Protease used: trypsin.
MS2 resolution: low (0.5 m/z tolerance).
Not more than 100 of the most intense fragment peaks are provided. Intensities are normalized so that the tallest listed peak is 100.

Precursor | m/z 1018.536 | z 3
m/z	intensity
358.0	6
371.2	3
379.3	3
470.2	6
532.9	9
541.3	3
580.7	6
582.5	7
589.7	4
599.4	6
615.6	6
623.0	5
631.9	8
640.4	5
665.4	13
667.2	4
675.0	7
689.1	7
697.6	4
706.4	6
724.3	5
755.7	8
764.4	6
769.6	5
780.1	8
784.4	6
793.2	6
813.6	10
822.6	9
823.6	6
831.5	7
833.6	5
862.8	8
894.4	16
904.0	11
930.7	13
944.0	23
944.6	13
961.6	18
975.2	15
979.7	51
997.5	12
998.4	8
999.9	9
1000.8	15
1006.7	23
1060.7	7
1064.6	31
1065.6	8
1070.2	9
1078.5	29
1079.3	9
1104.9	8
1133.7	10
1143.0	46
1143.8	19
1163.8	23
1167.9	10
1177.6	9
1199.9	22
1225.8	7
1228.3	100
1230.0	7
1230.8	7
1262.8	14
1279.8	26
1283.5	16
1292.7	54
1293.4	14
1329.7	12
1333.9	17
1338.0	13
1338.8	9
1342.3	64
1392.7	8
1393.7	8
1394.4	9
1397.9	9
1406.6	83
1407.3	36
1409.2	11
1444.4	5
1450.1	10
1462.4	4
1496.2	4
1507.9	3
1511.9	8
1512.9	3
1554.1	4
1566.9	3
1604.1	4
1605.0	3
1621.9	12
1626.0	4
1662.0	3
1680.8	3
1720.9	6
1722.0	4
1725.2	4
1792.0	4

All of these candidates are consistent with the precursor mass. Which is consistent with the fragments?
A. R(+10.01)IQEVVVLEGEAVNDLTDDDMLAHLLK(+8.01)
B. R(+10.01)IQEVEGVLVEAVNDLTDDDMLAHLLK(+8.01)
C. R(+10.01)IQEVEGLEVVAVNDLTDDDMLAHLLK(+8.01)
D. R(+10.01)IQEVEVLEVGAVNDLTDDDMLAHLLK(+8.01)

C, peptide R(+10.01)IQEVEGLEVVAVNDLTDDDMLAHLLK(+8.01). b and y ions with a match: 19 for A, 20 for B, 23 for C and 18 for D.

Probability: 99%
Matched peaks: b9 = 1064.6; y11 = 1279.8; b10 = 1163.8; b12 = 1333.9; b11 = 1262.8; y14 = 1621.9; b7 or b15-H2O++ = 822.6; b25++ = 1393.7; y12 = 1392.7; b9 M+1 = 1065.6; b10++ = 582.5; b15++ = 831.5; y15 = 1720.9; y26++ = 1444.4; y7 = 833.6; y11++ = 640.4; y15 M+1 = 1722.0; y16 = 1792.0; y13 = 1507.9; b15 = 1662.0